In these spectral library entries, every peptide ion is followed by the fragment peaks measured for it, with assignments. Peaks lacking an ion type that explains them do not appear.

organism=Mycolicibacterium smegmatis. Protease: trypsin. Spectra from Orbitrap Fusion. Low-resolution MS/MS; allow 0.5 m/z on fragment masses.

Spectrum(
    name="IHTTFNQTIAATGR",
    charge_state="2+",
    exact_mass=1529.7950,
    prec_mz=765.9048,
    ms2={158.06: (102, "y1-NH3"), 175.09: (202, "y1"), 223.20: (260, "a2"), 251.19: (1000, "b2"), 316.16: (67, "y3-NH3"), 333.17: (119, "y3"), 352.16: (260, "b3"), 458.37: (69, "y5-NH3"), 475.24: (150, "y5"), 582.36: (95, "b5-H2O"), 689.38: (94, "y7"), 700.46: (386, "y13-H2O²⁺"), 709.39: (122, "y13²⁺"), 756.88: (246, "precursor-H2O²⁺"), 800.42: (64, "y8-NH3"), 817.42: (86, "y8"), 914.41: (116, "y9-NH3"), 931.54: (176, "y9"), 932.47: (87, "y9 isotope"), 1078.70: (210, "y10"), 1179.72: (326, "y11"), 1262.77: (136, "y12-H2O"), 1280.72: (702, "y12")}
)
Match confidence: secure, 99%

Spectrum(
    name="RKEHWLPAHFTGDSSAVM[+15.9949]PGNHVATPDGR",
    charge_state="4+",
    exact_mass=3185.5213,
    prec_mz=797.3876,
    ms2={159.12: (194, "immonium W"), 175.11: (549, "y1"), 232.19: (913, "y2"), 285.26: (147, "b2"), 358.24: (233, "y7²⁺"), 414.38: (156, "b3"), 444.32: (269, "y4"), 545.21: (302, "y5"), 578.52: (1000, "b9²⁺"), 616.23: (603, "y6"), 617.22: (296, "y6 isotope"), 652.26: (742, "b10²⁺"), 788.73: (672, "b13²⁺"), 850.56: (477, "b6"), 851.57: (233, "b6 isotope"), 852.61: (316, "y8"), 911.09: (294, "b16²⁺"), 943.11: (315, "y19²⁺"), 960.52: (386, "b17²⁺"), 966.62: (240, "y9"), 1018.49: (282, "b8"), 1033.98: (220, "b18²⁺"), 1120.54: (383, "y11"), 1121.61: (237, "y11 isotope")}
)
Match confidence: secure, 99%

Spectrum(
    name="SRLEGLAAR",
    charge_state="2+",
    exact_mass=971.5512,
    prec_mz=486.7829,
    ms2={157.14: (797, "y1-H2O"), 175.13: (1000, "y1"), 227.12: (772, "b2-NH3"), 244.14: (251, "b2"), 317.26: (211, "y3"), 478.03: (587, "precursor-H2O²⁺"), 543.34: (164, "b5"), 616.35: (537, "y6"), 628.42: (234, "a6"), 656.30: (349, "b6"), 699.41: (171, "a7"), 727.41: (382, "b7"), 729.48: (868, "y7"), 730.48: (293, "y7 isotope"), 798.49: (268, "b8")}
)
Match confidence: secure, 99%

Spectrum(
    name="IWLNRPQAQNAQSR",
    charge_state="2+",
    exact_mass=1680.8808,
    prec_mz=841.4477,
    ms2={157.06: (147, "y1-H2O"), 158.12: (252, "y1-NH3"), 175.11: (829, "y1"), 245.08: (234, "y2-NH3"), 262.22: (280, "y2"), 272.20: (686, "a2"), 300.18: (768, "b2"), 373.14: (177, "y3-NH3"), 413.27: (166, "b3"), 558.29: (126, "y5-NH3"), 635.49: (157, "y11²⁺"), 683.47: (462, "b5"), 684.50: (258, "b5 isotope"), 692.23: (690, "y12²⁺"), 703.40: (254, "y6"), 999.55: (1000, "y9"), 1000.54: (673, "y9 isotope"), 1107.61: (160, "b9"), 1252.61: (191, "y11-NH3"), 1253.69: (182, "y11-NH3 isotope"), 1292.74: (128, "b11")}
)
Match confidence: secure, 99%